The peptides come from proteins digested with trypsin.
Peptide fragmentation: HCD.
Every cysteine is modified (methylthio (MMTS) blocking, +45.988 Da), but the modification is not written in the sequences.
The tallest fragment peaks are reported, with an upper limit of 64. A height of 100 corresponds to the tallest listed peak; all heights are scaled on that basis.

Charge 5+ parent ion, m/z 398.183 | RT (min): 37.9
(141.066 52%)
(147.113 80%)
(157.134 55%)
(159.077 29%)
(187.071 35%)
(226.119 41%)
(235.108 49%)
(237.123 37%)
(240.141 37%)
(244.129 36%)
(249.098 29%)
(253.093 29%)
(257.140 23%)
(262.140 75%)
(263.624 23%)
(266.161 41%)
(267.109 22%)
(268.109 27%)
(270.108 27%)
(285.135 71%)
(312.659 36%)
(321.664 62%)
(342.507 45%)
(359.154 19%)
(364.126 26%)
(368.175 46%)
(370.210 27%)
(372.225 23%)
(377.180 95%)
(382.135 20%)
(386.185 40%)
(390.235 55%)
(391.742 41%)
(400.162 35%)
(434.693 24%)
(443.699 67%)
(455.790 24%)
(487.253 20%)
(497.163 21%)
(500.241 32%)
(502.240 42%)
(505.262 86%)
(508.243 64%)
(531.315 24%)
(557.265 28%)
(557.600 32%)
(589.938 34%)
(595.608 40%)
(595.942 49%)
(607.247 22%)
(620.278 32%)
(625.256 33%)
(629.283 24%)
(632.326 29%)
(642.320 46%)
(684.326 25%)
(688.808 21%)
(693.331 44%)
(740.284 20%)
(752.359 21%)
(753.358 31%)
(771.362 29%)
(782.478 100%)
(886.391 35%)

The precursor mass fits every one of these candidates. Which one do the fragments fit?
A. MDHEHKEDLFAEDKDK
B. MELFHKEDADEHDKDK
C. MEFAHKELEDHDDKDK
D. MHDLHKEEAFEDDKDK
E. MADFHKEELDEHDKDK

Answer: E
The b and y ions that match come to 4 for A, 10 for B, 5 for C, 5 for D and 16 for E.

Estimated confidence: 0.99
Marked peaks:
147.113	y1
262.140	y2
390.235	y3
505.262	y4
642.320	y5
321.664	y5^2
771.362	y6
386.185	y6^2
886.391	y7
443.699	y7^2
500.241	y8^2
629.283	y10^2
693.331	y11^2
508.243	y12^3
557.265	y13^3
595.608	y14^3
244.129	y2-H2O
372.225	y3-H2O
487.253	y4-H2O
312.659	y5-H2O^2
753.358	y6-H2O
377.180	y6-H2O^2
434.693	y7-H2O^2
620.278	y10-H2O^2
684.326	y11-H2O^2
159.077	internal-AD-CO
187.071	internal-AD
249.098	internal-EH-H2O
253.093	internal-HD
257.140	internal-FH-CO
266.161	internal-HK
267.109	internal-EH
285.135	internal-FH
359.154	internal-DKD
364.126	internal-DEH-H2O
382.135	internal-DEH
400.162	internal-DFH
497.163	internal-DEHD
557.600	y13^3+i
595.942	y14^3+i